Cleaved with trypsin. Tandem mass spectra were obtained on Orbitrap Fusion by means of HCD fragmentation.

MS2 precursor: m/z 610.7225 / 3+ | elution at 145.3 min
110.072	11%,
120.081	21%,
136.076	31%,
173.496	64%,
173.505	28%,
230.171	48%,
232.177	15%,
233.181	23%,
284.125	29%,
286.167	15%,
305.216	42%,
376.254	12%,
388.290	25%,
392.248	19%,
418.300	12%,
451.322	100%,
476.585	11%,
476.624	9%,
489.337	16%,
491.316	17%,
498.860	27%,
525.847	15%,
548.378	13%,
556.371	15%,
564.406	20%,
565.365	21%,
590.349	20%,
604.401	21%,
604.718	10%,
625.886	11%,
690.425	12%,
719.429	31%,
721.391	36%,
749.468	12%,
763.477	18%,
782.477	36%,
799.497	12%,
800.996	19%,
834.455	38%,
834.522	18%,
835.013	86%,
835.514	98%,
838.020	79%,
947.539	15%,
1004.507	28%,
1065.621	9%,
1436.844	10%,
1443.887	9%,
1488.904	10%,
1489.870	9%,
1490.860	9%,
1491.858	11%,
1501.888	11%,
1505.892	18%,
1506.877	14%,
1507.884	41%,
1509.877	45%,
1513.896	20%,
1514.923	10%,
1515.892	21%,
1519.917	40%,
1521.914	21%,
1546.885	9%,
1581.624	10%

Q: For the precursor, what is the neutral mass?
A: M = (m/z − 1.00728) × 3 = 1829.146 Da.

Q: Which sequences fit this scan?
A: [TMTpro]-SVLDDIK[TMTpro]K[TMTpro] (almost certain)

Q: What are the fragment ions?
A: 451.322 -> y1, 305.216 -> tag ion, 834.455 -> b5, 719.429 -> b4, 498.860 -> y3^2, 604.401 -> b3, 392.248 -> b1, 491.316 -> b2, 556.371 -> y4^2, 947.539 -> b6, 690.425 -> b7^2, 604.718 -> precursor-H2O^3

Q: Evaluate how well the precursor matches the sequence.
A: Error in ppm: +0.7 (calculated m/z 610.7221).

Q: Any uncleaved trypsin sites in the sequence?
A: Missed cleavage count: 1; located after K7.

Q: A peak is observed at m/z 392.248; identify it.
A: It is b1 at m/z 392.248: the first residue (S), charge 1+.

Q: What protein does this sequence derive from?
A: Transcriptional regulator ATRX (Atrx, Q61687), residues 398 to 405.